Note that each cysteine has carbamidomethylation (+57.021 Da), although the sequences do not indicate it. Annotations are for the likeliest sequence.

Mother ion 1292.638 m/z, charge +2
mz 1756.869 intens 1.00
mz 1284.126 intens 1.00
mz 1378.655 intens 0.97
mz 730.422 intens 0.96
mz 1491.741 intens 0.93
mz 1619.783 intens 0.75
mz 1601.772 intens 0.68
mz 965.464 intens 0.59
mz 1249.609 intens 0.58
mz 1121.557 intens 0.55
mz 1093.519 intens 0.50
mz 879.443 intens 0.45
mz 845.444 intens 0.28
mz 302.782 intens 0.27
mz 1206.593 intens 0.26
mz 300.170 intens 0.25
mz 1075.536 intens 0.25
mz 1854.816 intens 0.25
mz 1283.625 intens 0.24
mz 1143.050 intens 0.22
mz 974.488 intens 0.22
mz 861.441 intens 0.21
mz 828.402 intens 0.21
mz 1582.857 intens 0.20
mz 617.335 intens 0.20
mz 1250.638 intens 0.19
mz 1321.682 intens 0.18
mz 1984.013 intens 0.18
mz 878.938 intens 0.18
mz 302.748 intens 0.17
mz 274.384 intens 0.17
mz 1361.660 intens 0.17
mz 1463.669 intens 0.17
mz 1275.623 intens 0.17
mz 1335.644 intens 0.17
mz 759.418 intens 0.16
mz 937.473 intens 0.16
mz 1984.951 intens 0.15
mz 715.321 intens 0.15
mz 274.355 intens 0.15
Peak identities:
617.335: y5
730.422: y6 +L
845.444: y7 +D
974.488: y8 +E
1121.557: y9 +F
1249.609: y10 +Q
1378.655: y11 +E
1491.741: y12 +L
1619.783: y13 +Q
1756.869: y14 +H
878.938: y14^2+
1984.013: y16 +NL
1143.050: y18^2+ +WD
300.170: b2 +LW
715.321: b5 +WDN
828.402: b6 +L
965.464: b7 +H
1093.519: b8 +Q
1206.593: b9 +L
1335.644: b10 +E
1854.816: b14
1601.772: y13-H2O
1283.625: prec-H2O^2+
1284.126: prec-NH3^2+
Possible identities:
#1 LWWDNLHQLEQFEDLSNIQR - 99%
Modifications: none
Chemical formula: C117H170N32O35
Theoretical neutral mass: 2583.2506 Da
Share of listed intensity explained: 78%
Backbone bonds with an ion: 13 of 19
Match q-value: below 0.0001
Observed mass: 2583.261 Da
Residues whose order the peaks leave open: L1-W2, W3-D4, S16-R20

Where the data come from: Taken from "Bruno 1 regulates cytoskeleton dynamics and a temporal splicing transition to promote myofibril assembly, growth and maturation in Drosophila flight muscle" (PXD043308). Organism(s): Drosophila melanogaster. Sample conditions: material: flight muscle. Peptides were produced with trypsin as the protease. MS/MS on Q Exactive HF, fragmentation by HCD.